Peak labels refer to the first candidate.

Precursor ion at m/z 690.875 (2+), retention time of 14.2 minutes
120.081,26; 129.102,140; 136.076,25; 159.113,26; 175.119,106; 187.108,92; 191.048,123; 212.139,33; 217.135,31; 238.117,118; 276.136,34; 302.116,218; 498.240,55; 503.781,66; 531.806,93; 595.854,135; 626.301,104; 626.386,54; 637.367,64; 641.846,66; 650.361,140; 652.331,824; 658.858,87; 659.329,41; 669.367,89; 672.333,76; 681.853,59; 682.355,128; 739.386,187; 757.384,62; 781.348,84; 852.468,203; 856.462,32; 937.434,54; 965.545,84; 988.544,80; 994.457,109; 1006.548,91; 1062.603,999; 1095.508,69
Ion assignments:
175.119 → y1 +R
498.240 → y4 +GHE
626.301 → y5 +Q
739.386 → y6 +L
852.468 → y7 +L
965.545 → y8 +I
1062.603 → y9 +P
531.806 → y9++
595.854 → y10++ +K
191.048 → b1 +(carb)-M(ox)
302.116 → b2-NH3
682.355 → prec-NH3++
Candidate peptides: {"(carb)-M(ox)KPILLQGHER": "secure, 99%"}
Modifications: carbamylation on the N-terminus and oxidation on M1
Chemical formula: C59H101N19O17S
Matched intensity: 48%
Bonds covered: 8 of 10
Protein: Eukaryotic translation initiation factor 3 subunit I (EIF3I, Q13347)
Species: Homo sapiens

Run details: The sample under study is from Homo sapiens. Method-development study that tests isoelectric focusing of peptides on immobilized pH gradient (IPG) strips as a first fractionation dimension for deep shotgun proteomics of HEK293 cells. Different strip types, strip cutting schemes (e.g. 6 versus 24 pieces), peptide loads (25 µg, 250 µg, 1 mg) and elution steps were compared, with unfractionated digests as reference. Sample details: run type: fraction series; strain: HEK293; material: cells; fraction: 19. Protein cleavage by trypsin. MS2 fragmentation method: HCD.